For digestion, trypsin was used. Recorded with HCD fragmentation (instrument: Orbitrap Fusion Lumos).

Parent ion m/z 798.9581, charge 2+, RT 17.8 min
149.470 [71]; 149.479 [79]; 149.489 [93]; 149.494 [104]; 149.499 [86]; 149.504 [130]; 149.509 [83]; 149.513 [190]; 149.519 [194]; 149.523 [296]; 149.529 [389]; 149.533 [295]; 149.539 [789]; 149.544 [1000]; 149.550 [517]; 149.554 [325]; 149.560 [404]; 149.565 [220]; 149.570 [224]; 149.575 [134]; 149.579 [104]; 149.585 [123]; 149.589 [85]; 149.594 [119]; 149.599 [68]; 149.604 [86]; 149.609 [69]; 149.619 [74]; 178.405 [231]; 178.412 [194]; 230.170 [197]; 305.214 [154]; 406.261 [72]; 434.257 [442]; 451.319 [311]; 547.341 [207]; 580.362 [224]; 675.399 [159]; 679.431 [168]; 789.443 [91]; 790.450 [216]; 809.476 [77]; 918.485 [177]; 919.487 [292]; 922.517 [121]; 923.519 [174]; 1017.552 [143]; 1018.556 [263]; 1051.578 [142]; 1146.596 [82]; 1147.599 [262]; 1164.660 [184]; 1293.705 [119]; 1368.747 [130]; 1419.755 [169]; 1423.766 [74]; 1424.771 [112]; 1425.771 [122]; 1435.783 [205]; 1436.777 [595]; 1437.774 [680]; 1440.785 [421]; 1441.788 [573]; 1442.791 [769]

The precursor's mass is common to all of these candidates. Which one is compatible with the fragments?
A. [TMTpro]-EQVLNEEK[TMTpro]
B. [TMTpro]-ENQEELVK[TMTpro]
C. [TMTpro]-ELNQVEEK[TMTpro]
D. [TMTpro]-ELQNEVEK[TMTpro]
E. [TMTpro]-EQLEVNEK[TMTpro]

[TMTpro]-ELQNEVEK[TMTpro], candidate D.

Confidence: near certain, 99%
Fragment ions:
- tag ion, 305.214
- a1, 406.261
- b1, 434.257
- y1, 451.319
- b2, 547.341
- y2, 580.362
- b3, 675.399
- y3, 679.431
- b4, 789.443
- parent-NH3++, 790.450
- b5, 918.485
- y5, 922.517
- b6, 1017.552
- b7, 1146.596